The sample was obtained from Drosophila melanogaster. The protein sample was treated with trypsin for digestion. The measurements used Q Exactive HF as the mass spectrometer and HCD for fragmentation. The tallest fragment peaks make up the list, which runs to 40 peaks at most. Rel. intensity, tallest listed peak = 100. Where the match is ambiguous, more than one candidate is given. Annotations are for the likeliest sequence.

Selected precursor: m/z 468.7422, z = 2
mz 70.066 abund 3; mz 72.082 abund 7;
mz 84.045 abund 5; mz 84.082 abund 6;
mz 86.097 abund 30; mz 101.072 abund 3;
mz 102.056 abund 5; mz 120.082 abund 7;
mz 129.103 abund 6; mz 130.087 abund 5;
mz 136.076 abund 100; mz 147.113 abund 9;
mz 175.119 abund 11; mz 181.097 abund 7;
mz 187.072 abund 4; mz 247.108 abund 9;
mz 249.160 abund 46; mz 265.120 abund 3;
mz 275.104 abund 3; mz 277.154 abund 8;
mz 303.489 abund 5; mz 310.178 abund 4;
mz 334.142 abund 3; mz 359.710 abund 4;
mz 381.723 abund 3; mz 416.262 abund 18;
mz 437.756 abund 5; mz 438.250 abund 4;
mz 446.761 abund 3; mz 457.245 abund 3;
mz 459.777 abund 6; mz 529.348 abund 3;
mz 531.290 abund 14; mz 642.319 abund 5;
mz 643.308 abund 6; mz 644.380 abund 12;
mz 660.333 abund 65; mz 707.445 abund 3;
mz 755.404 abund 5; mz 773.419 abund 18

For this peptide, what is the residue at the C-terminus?
Arginine (R).

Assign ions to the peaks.
- 175.119: y1
- 416.262: y3
- 531.290: y4
- 660.333: y5
- 773.419: y6
- 277.154: b2
- 642.319: y5-H2O
- 643.308: y5-NH3
- 755.404: y6-H2O
- 249.160: a2
- 84.045: immonium E-H2O
- 86.097: immonium L/I
- 101.072: immonium Q
- 102.056: immonium E
- 136.076: immonium Y

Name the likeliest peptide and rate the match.
YLEDQLR (confidence 0.99)

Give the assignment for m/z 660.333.
The identity of the m/z 660.333 peak is y5: the last 5 residues (EDQLR), charge 1+.

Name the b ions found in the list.
b2.

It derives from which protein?
Molybdenum cofactor sulfurase (mal, Q9VRA2), residues 344 to 350.

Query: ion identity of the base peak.
m/z 136.076 is immonium Y: the immonium ion of tyrosine.